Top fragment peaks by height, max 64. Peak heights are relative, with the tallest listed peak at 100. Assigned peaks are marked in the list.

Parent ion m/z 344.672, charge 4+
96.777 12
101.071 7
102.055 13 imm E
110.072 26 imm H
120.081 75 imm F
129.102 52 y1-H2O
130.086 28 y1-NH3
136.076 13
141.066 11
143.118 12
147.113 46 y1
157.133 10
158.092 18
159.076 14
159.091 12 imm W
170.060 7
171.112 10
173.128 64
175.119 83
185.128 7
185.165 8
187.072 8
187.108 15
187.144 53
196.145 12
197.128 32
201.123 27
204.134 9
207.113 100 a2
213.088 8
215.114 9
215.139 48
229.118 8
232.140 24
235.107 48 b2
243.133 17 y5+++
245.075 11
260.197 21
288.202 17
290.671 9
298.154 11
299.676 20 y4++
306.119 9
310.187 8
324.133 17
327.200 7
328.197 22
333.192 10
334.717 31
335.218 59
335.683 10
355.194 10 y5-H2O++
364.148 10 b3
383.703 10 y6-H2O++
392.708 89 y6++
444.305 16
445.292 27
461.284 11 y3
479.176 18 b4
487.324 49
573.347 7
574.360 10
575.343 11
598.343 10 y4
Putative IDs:
* SFEDLGEHWKK (confidence 0.99)
Modified residues: none; Chemical formula: C63H90N16O19; Bond coverage: 8 of 10; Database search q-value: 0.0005; Order taken from the database: S1-F2, W9-K10

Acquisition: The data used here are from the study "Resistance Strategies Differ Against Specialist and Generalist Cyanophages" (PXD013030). Sample details: organism: Synechococcus; treatment: cyanophage infection. Digestion: trypsin. Data were collected with HCD fragmentation on Q Exactive.